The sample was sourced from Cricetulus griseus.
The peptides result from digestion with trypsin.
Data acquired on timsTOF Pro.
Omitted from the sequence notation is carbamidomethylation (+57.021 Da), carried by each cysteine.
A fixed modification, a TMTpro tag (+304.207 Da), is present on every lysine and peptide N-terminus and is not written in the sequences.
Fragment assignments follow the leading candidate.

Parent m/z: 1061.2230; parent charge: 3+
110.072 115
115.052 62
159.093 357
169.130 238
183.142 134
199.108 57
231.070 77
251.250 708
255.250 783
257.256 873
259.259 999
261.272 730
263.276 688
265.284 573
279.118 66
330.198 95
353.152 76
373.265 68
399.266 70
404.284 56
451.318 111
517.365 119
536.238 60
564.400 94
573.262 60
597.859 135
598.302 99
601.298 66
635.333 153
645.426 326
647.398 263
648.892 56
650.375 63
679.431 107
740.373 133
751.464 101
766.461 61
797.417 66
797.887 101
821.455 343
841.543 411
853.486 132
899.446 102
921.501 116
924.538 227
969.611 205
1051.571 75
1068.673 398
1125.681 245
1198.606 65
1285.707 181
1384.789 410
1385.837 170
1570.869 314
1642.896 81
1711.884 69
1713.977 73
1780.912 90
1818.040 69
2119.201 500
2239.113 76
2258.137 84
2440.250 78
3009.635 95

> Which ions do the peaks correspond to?
159.093: immonium W | 404.284: b1 | 451.318: y1 | 517.365: b2 | 564.400: y2 | 635.333: y9²⁺ | 645.426: b3 | 679.431: y3 | 766.461: y4 | 797.887: y13-NH3²⁺ | 841.543: b5 | 853.486: y5 | 899.446: y14²⁺ | 924.538: y6 | 969.611: b6 | 1068.673: b7 | 1125.681: b8 | 1198.606: y8 | 1285.707: b9 | 1384.789: b10 | 1570.869: b11 | 2258.137: b18

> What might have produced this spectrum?
VLQPVQVGCVWAAEAANCASSDLK (almost certain)

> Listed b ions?
b1, b2, b3, b5, b6, b7, b8, b9, b10, b11 and b18.

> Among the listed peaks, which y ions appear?
y1, y2, y3, y4, y5, y6, y8, y9 and y14.

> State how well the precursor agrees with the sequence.
The expected m/z is 1061.2258, making the error -2.7 ppm.